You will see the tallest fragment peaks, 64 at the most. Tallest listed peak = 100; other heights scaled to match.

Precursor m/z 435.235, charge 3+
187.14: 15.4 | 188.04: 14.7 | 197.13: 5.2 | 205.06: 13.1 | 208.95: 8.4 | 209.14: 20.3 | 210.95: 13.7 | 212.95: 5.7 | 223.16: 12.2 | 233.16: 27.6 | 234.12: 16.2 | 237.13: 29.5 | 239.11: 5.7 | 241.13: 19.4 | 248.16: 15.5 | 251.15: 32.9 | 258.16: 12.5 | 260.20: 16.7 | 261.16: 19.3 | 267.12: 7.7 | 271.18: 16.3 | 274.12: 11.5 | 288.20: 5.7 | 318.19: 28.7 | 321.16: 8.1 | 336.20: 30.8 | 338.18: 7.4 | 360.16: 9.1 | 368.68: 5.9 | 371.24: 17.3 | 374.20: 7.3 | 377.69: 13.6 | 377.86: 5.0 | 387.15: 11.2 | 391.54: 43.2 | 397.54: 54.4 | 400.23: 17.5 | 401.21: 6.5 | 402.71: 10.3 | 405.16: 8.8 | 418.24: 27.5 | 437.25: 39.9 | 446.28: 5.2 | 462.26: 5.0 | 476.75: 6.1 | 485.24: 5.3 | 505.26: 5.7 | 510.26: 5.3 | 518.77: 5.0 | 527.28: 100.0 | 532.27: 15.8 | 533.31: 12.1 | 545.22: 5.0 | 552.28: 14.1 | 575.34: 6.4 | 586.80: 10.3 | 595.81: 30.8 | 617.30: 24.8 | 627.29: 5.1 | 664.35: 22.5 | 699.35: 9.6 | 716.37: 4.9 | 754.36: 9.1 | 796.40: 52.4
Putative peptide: LHTRPFDVYR - very high
Mods: none; Chemical formula: C60H90N18O15; Theoretical neutral mass: 1302.6833 Da; Matched intensity: 37%; Backbone bonds with an ion: 8 of 9; Neutral mass: 1302.683 Da
What each peak is:
223.16  a2
251.15  b2
321.16  y2-NH3
338.18  y2
360.16  internal PFD
397.54  y9(3+)
437.25  y3
476.75  y7(2+)
527.28  y8(2+)
552.28  y4
586.80  y9-H2O(2+)
595.81  y9(2+)
699.35  y5
796.40  y6

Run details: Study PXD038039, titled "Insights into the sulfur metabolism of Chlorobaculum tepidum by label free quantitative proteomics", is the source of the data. Taxon: Chlorobaculum tepidum TLS. Sample conditions: material: whole cell lysate; time: 20 hours post incubation. For digestion, trypsin was used. The method of fragmentation was HCD.